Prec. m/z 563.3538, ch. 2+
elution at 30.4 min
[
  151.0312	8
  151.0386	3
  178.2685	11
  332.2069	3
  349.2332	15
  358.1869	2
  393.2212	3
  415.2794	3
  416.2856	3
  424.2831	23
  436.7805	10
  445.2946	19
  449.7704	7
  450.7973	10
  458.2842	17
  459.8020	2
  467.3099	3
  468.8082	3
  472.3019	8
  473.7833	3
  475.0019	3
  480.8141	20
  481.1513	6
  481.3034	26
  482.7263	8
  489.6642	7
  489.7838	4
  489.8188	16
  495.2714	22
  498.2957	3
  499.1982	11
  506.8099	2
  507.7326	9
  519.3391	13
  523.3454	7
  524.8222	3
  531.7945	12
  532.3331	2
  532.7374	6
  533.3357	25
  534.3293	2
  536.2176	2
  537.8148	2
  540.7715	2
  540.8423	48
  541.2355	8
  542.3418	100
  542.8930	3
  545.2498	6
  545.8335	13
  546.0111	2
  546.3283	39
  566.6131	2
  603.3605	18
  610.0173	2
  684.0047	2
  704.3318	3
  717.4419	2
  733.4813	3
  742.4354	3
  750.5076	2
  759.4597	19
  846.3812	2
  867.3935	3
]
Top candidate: LPRRPLRAF
Confidence in the match: firm
Modifications: none
Elemental formula: C52H88N18O10
Calculated monoisotopic mass: 1124.6931 Da
Error: -0.0 ppm
Share of listed intensity explained: 24%
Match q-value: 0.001
Explained peaks: b3-H2O+ (349.2332) | y3+ (393.2212) | b7-NH3++ (436.7805) | b7++ (445.2946) | y7-NH3++ (449.7704) | y7++ (458.2842) | b8-NH3++ (472.3019) | b8++ (480.8141) | y8-NH3++ (498.2957) | y8++ (506.8099) | b4+ (523.3454) | y5+ (603.3605) | b6+ (733.4813) | y6-NH3+ (742.4354) | y6+ (759.4597)

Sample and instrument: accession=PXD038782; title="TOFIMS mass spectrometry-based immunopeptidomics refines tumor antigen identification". The sample material stems from Homo sapiens. Conditions of this sample: extract: HLA ligand immunoaffinity purification; method: Orbitrap Fusion Lumos DDA. Peptides analyzed as is, no protease digest. The spectra were recorded with CID fragmentation.